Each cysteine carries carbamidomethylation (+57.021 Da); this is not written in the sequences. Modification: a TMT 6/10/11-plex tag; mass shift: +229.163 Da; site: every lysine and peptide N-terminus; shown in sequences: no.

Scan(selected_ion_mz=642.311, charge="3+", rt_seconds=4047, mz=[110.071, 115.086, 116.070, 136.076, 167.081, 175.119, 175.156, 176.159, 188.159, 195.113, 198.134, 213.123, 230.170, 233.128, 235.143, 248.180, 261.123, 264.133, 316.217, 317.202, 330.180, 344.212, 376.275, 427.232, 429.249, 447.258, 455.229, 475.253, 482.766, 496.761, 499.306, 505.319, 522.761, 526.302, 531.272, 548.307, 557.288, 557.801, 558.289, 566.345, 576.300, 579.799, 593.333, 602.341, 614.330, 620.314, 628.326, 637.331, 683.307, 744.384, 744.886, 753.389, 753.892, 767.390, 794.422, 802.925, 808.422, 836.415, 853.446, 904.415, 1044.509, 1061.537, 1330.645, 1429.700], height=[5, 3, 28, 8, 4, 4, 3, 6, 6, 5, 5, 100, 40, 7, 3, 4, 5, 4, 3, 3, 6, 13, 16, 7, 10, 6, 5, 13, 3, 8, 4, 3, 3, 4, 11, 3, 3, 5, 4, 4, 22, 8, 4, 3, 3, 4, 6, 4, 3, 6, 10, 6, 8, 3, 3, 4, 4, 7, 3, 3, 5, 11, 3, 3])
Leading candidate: NMTPYRS[+79.9663]PPPYVPP (moderate, 75%) / NMTPYRSPPPY[+79.9663]VPP (very low, 25%)
Protein match: Dystroglycan 1 (DAG1, Q14118) | Precursor neutral mass: 1923.911 Da
Marked peaks (top candidate):
213.123 → y2
230.170 → cleaved tag
116.070 → y1
576.300 → b3
344.212 → b1
475.253 → b2
531.272 → b7-H3PO4++
1061.537 → b7-H3PO4
579.799 → b8-H3PO4++
496.761 → b6++
136.076 → Y immonium
233.128 → int. PY-CO
836.415 → b5
628.326 → b9-H3PO4++
447.258 → a2
195.113 → y2-H2O
455.229 → int. PPPY
261.123 → int. PY
808.422 → a5
558.289 → b3-H2O
316.217 → a1
548.307 → a3

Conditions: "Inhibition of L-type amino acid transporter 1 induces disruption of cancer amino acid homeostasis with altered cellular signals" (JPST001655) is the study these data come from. The sample comes from Homo sapiens. The sample: material: biliary tract cancer cells; strain: KKU-213; time: 30 min; extract: Fe(III)-IMAC phosphopeptide enrichment. Digestion of the proteins employed trypsin. Data acquired on Q Exactive.